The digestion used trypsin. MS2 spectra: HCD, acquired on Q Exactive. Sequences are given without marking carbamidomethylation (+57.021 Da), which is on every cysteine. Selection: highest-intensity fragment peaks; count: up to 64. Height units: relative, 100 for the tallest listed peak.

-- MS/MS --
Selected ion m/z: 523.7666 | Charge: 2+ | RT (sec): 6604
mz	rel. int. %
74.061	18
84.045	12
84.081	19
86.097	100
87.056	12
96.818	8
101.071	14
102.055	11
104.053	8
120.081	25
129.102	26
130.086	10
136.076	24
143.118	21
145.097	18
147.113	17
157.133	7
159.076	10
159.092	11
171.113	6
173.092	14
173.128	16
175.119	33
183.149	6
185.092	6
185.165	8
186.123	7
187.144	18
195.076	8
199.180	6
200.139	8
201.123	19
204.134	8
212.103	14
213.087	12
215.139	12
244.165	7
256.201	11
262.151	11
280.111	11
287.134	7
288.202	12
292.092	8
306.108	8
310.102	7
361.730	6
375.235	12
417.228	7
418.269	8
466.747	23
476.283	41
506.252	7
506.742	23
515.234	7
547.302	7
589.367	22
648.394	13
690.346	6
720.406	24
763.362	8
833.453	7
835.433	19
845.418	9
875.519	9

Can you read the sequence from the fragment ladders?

The neutral mass is 1045.519 Da for the 2+ precursor at m/z 523.7666.

y ions in order from the C-terminus, measured from water plus a proton (19.018):
y1 175.119: +156.101 = R
y2 262.151: +87.032 = S
y3 375.235: +113.084 = L/I
y4 476.283: +101.048 = T
y5 589.367: +113.084 = L/I
y6 720.406: +131.039 = M
y7 835.433: +115.027 = D
From the end of the y ladder to the whole peptide (MH+): 211.09 = maybe N + P; order not shown

Partial sequence: {211.09}DMLTLSR. Each L may be isoleucine.

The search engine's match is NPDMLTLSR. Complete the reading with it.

211.09 = NP (calculated 211.096)
Peptide mass: 1045.523 Da (calculated).

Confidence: secure, 99%
Annotated peaks:
74.061  Imm-T
86.097  Imm-L/I
87.056  a1
104.053  Imm-M
175.119  y1
195.076  b2-NH3
212.103  b2
262.151  y2
310.102  b3-NH3
375.235  y3
466.747  y8(2+)
476.283  y4
589.367  y5
720.406  y6
835.433  y7